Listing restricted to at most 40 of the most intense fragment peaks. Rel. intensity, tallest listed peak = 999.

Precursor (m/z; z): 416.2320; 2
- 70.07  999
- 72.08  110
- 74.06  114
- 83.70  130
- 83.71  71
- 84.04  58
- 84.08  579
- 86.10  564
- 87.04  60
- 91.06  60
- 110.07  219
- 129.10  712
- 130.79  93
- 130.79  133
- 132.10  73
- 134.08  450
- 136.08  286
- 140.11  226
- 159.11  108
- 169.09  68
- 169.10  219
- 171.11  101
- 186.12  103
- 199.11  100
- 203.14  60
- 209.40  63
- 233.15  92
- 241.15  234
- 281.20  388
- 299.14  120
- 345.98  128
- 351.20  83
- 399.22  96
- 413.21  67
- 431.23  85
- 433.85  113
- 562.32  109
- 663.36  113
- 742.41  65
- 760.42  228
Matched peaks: Imm-P = 70.07 | Imm-K-17 = 84.08 | Imm-L/I = 86.10 | y8 = 760.42 | b2 = 169.10 | Imm-T = 74.06 | y7 = 663.36 | y6 = 562.32 | y2 = 233.15 | y1 = 132.10 | y8-18 = 742.41
Best match: APTGSGKTI
ID confidence: strong
Lower-ranked matches: APTGSGKTL [very weak]
I/L variants: identical fragment masses.
Elemental formula: C35H62N10O13
Precursor error: -0.4 ppm
Intensity explained: 41%
Measured neutral mass: 830.449 Da

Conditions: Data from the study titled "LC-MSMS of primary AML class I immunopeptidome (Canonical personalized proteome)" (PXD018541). The sample comes from Homo sapiens. Recorded for this sample: material: leukemic blasts; clinical group: acute myeloid leukemia; extract: MHC class I peptides. The peptides were not produced by a protease digestion step. Mass spectrometer: Q Exactive HF.